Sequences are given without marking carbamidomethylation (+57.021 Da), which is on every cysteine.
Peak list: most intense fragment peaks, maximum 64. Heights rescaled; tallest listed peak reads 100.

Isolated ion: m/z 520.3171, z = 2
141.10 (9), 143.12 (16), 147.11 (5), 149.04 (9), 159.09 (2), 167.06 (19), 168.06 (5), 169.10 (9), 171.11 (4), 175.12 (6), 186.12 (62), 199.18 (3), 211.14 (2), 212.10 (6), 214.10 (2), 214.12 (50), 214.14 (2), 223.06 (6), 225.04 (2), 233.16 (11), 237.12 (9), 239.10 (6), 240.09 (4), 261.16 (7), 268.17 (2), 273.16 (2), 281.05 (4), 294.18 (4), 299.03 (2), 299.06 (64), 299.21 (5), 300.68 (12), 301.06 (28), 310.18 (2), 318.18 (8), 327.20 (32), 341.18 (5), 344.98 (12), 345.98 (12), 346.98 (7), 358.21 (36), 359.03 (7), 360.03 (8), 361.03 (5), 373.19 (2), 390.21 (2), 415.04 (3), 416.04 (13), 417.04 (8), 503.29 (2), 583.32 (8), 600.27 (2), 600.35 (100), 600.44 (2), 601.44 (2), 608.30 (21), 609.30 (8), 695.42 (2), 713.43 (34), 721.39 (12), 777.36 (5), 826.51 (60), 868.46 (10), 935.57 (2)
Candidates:
#1 NVLLPLTNR	very strong, 99%
PTMs: none
Share of listed intensity explained: 47%
Backbone bonds with an ion: 6 of 8
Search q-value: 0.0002
Source protein: Valine--tRNA ligase (valS, Q6MQK8)
Residues: 248-256
Measured neutral mass: 1038.620 Da
Fragment ions:
ion	m/z
y(1)	175.12
y(3)	390.21
y(4)	503.29
y(5)	600.35
y(5)^2	300.68
y(6)	713.43
y(7)	826.51
b(2)	214.12
b(3)	327.20
y(3)-NH3	373.19
y(5)-NH3	583.32
y(6)-H2O	695.42
b(3)-NH3	310.18
a(2)	186.12
a(3)	299.21
internal LP	211.14

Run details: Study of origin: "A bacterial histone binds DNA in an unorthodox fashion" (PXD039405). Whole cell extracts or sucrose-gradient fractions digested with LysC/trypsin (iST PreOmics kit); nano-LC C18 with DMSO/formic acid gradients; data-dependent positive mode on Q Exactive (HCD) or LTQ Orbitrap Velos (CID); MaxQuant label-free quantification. Sample conditions: organism: Bdellovibrio bacteriovorus; material: cells; extract: whole cell extract; method: Q Exactive, HCD, 120 min gradient. Digestion enzyme: trypsin. Fragmentation: HCD.